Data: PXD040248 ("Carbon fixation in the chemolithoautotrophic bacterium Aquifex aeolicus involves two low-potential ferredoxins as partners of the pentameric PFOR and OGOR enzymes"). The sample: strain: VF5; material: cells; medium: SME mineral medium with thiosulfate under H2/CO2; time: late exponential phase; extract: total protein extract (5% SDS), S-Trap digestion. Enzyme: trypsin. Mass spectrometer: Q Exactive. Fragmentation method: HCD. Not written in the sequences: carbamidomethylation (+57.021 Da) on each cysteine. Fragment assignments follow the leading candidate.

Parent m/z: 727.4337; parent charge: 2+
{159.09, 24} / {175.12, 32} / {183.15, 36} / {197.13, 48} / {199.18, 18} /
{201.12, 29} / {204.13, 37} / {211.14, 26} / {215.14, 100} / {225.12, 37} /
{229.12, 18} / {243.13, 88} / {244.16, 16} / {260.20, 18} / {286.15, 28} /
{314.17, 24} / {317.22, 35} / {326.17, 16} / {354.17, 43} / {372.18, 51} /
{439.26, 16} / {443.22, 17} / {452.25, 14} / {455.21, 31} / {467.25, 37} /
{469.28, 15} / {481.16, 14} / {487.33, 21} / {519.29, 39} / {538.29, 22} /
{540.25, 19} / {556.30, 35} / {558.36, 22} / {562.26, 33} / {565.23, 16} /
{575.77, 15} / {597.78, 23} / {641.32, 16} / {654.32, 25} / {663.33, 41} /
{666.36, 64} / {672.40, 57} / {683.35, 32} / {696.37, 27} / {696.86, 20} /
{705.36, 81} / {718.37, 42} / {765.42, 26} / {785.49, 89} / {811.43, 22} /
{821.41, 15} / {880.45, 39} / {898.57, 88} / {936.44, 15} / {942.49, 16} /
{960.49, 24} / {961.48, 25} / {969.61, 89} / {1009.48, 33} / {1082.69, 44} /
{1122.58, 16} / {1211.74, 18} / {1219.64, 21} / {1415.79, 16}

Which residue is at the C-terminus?
Lysine (K).

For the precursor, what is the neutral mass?
By the relation M = (m/z − 1.00728) × 2, M is 1452.853 Da.

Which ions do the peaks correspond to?
y2 (204.13), y3 (317.22), y5 (487.33), y6 (558.36), y7 (672.40), y8 (785.49), y9 (898.57), y10 (969.61), y11 (1082.69), y12 (1211.74), b2 (243.13), b3 (372.18), b5 (556.30), b2-H2O (225.12), b3-H2O (354.17), b4-H2O (467.25), b5-H2O (538.29), a2 (215.14), ELA internal (314.17)

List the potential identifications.
ELELAILNAGILGK
Assignment confidence: confident

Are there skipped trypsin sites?
Missed sites: 0.

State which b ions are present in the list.
b2, b3 and b5.